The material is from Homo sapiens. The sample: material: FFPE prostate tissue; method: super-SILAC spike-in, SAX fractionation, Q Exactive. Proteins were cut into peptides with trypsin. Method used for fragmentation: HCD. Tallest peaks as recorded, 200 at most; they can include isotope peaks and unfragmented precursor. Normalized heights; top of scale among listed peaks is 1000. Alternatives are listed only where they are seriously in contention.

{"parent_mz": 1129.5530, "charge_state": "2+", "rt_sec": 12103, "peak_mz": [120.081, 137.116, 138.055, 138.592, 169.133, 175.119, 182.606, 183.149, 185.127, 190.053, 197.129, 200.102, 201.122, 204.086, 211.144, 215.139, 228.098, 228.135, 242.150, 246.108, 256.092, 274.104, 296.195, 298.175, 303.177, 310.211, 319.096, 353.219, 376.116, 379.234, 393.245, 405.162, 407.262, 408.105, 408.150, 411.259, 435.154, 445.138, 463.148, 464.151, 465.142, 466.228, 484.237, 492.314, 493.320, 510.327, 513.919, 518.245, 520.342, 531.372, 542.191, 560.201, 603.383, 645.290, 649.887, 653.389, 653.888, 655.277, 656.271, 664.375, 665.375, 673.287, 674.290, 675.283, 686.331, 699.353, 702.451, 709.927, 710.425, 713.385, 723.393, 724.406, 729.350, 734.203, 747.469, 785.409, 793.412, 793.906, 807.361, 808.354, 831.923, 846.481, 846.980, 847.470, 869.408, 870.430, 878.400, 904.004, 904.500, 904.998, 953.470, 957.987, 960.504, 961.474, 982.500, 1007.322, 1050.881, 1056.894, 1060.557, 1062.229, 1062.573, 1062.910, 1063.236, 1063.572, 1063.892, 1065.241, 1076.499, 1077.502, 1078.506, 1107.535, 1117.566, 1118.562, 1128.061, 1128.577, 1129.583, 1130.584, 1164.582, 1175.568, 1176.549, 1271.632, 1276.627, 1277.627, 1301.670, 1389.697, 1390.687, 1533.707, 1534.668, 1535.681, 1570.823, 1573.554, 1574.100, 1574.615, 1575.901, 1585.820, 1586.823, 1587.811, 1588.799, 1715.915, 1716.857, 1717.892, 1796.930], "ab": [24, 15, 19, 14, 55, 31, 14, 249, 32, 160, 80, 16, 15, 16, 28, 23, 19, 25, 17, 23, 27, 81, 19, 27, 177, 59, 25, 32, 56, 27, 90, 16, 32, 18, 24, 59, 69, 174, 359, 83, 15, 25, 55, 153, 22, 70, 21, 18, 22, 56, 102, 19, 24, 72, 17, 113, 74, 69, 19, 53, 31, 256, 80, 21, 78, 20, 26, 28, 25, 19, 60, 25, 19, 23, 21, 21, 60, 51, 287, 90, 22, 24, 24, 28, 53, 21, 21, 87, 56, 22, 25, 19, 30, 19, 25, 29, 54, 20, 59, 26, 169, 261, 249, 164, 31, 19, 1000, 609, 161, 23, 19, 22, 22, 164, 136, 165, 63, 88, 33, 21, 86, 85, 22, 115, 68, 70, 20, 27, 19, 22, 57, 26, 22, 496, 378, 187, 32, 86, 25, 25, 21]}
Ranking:
- [+42.0106]-M[+15.9949]EGSPIPVLTVPTAPYEDQR - 99%
Mods: acetylation on the N-terminus and oxidation on M1; Theoretical neutral mass: 2257.0936 Da; Precursor error: -1.0 ppm; Backbone bonds with an ion: 14 of 19; Species: Homo sapiens; Precursor neutral mass: 2257.091 Da; Order not shown by the fragments: P7-V8, P12-T13, P15-D18
Fragment annotation: y9 = 1076.50 | y9 13C = 1077.50 | y14 = 1585.82 | y14 13C = 1586.82 | b4 = 463.15 | y6 = 807.36 | b6 = 673.29 | int. PI-CO = 183.15 | y2 = 303.18 | b4-H2O = 445.14 | y9 13C2 = 1078.51 | b1 = 190.05 | y12 = 1389.70 | b5-H2O = 542.19 | y10 = 1175.57 | y11 = 1276.63 | y11 13C = 1277.63 | b4 13C = 464.15 | int. EGS = 274.10 | int. PV = 197.13 | b6 13C = 674.29 | a6 = 645.29 | int. PVLTV = 510.33 | b6-H2O = 655.28 | a4 = 435.15 | y14^2+ = 793.41 | int. PVLT = 411.26 | int. IPV = 310.21 | b3 = 376.12 | int. PV-CO = 169.13 | b8 = 869.41 | y14^2+ 13C = 793.91 | int. PIPV = 407.26 | y1 = 175.12 | int. PI = 211.14 | int. EGS-H2O = 256.09 | int. SPI = 298.18 | b9 = 982.50 | b2 = 319.10 | int. LT = 215.14 | y7 = 878.40 | b5 = 560.20 | int. TV = 201.12